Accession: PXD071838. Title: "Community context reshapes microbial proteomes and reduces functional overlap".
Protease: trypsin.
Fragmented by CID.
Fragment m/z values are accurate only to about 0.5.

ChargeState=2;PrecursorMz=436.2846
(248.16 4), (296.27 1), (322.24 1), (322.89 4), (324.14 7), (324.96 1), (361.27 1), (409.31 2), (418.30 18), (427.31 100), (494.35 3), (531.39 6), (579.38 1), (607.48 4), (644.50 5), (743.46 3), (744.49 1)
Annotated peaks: 248.16 y2 +TK, 361.27 y3 +I, 418.30 y4 +G, 531.39 y5 +L, 644.50 y6 +I, 322.89 y6 2+, 743.46 y7 +V, 324.14 b3-NH3, 494.35 b5-NH3, 607.48 b6-NH3, 427.31 prec-H2O 2+, 744.49 y7 M+1
Rank 1: QVILGITK
Estimated confidence: uncertain
Other contenders: QVLLGITK (uncertain)
These differ only by I and L, which have the same mass.